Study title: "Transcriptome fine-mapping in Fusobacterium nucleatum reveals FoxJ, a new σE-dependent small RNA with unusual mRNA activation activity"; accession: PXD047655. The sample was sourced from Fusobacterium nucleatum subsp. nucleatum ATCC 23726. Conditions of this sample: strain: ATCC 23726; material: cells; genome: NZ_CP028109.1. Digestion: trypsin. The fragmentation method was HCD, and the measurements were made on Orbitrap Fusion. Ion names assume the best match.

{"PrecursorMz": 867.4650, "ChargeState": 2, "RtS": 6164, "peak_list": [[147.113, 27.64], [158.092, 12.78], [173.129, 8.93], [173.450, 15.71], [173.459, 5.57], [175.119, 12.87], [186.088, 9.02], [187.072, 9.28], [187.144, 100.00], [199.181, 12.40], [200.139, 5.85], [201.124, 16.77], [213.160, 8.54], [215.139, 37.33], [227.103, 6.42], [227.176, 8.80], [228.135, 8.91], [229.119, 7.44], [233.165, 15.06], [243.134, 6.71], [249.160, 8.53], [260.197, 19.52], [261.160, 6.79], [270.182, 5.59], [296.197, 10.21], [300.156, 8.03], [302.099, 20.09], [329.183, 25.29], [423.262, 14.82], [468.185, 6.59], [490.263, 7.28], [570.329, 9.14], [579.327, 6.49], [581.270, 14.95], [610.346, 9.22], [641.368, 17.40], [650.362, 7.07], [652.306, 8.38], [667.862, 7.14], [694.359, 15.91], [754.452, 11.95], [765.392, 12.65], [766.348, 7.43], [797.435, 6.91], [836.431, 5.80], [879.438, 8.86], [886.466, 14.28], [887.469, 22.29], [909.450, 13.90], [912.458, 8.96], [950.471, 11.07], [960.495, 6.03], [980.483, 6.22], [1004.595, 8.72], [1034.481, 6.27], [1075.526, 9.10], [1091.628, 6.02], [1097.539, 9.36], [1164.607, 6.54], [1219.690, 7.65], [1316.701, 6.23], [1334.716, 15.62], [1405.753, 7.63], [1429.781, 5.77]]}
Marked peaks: y1 +K = 147.113; y2 +I = 260.197; y3 +Y = 423.262; y4 +F = 570.329; y5 +A = 641.368; y6 +I = 754.452; y8 +HL = 1004.595; y9 +S = 1091.628; y11 +GA = 1219.690; y11(2+) = 610.346; y12 +N[Deamidated] = 1334.716; y12(2+) = 667.862; y13 +A = 1405.753; b2 +TI = 215.139; b3 +N = 329.183; b10 = 980.483; b12 +IA = 1164.607; y12-H2O = 1316.701; a2 = 187.144; int NA-CO = 158.092; int NA = 186.088; int AN[Deamidated] = 187.072; int LI-CO = 199.181; int IN-CO = 200.139; int LI = 227.176; int IN = 228.135
Peptide call: TINAN[Deamidated]GASHLIAFYIK (firm)
Molecular formula: C80H124N20O23 | Precursor error: +0.4 ppm | Explained intensity: 52% | Bond coverage: 12 of 15 | Protein's organism: Fusobacterium nucleatum | Precursor neutral mass: 1732.915 Da | Stretches of unproven order: T1-I2, G6-A7, H9-L10